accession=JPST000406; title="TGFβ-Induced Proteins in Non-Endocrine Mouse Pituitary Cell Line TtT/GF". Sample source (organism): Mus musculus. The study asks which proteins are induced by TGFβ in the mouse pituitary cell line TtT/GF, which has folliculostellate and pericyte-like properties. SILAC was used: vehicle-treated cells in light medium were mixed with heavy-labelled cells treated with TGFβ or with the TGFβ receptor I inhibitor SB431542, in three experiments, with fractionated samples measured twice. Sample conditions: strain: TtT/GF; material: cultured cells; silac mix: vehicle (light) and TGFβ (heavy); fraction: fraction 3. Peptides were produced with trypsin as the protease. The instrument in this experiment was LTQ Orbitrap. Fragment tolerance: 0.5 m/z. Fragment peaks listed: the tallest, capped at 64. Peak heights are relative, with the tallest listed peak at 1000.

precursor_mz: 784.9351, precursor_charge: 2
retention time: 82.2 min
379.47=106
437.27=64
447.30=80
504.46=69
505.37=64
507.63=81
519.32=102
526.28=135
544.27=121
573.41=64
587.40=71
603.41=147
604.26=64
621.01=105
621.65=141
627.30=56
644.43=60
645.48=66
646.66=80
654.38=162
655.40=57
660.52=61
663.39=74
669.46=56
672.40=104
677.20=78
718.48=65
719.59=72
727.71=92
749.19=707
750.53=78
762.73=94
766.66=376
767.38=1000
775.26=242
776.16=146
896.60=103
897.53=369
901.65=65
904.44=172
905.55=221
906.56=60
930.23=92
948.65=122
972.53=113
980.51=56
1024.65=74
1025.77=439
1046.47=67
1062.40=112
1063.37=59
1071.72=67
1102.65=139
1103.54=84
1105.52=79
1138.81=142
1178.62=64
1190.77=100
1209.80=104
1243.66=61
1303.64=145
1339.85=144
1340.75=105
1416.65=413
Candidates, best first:
  TEEALQLYNQIIK(+6.02) [0.99]
Molecular formula: C64[13C]6H115N17O23
Precursor mass error: +0.2 ppm
Matched intensity: 45%
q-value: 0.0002
Neutral mass: 1567.856 Da
Marked peaks:
379.47=106 [y3+]
437.27=64 [unassigned]
447.30=80 [unassigned]
504.46=69 [unassigned]
505.37=64 [unassigned]
507.63=81 [unassigned]
519.32=102 [unassigned]
526.28=135 [b5-H2O+]
544.27=121 [b5+]
573.41=64 [unassigned]
587.40=71 [unassigned]
603.41=147 [y5-H2O+]
604.26=64 [y5-H2O+ 13C]
621.01=105 [unassigned]
621.65=141 [y5+]
627.30=56 [unassigned]
644.43=60 [a6+]
645.48=66 [unassigned]
646.66=80 [unassigned]
654.38=162 [b6-H2O+]
655.40=57 [unassigned]
660.52=61 [unassigned]
663.39=74 [unassigned]
669.46=56 [unassigned]
672.40=104 [b6+]
677.20=78 [unassigned]
718.48=65 [unassigned]
719.59=72 [unassigned]
727.71=92 [unassigned]
749.19=707 [unassigned]
750.53=78 [unassigned]
762.73=94 [unassigned]
766.66=376 [unassigned]
767.38=1000 [b7-H2O+ or y6-NH3+]
775.26=242 [unassigned]
776.16=146 [unassigned]
896.60=103 [unassigned]
897.53=369 [y7+]
901.65=65 [unassigned]
904.44=172 [unassigned]
905.55=221 [unassigned]
906.56=60 [unassigned]
930.23=92 [unassigned]
948.65=122 [b8+]
972.53=113 [unassigned]
980.51=56 [unassigned]
1024.65=74 [unassigned]
1025.77=439 [y8+]
1046.47=67 [unassigned]
1062.40=112 [b9+]
1063.37=59 [b9+ 13C]
1071.72=67 [unassigned]
1102.65=139 [unassigned]
1103.54=84 [unassigned]
1105.52=79 [unassigned]
1138.81=142 [y9+]
1178.62=64 [unassigned]
1190.77=100 [b10+]
1209.80=104 [y10+]
1243.66=61 [unassigned]
1303.64=145 [b11+]
1339.85=144 [unassigned]
1340.75=105 [unassigned]
1416.65=413 [b12+]